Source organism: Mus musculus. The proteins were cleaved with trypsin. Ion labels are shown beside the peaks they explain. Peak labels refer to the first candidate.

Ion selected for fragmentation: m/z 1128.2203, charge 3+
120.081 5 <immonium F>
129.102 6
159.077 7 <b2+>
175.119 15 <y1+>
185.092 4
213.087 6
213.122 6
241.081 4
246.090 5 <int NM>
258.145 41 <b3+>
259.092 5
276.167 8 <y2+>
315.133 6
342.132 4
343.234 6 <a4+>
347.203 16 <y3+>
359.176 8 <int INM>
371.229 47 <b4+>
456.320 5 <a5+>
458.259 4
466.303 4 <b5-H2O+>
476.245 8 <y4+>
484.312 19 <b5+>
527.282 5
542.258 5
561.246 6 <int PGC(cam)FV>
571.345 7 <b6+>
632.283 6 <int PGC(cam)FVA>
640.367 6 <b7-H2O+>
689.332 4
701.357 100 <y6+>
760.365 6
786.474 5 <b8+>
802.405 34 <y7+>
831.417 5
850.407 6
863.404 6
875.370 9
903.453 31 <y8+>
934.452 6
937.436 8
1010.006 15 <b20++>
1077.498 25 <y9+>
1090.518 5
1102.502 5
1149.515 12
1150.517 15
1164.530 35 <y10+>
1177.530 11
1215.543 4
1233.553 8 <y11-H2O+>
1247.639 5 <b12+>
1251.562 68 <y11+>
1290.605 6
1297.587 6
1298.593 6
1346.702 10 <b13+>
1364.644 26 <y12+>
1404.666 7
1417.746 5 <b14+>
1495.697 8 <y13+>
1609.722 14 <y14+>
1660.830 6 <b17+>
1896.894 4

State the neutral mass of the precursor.
A neutral mass of 3381.639 Da follows from (m/z − 1.00728) × 3.

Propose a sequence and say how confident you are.
SAVLISSKPGC(cam)FVAGADINMLSSC(pam)TTPQEATR
Confidence: fairly high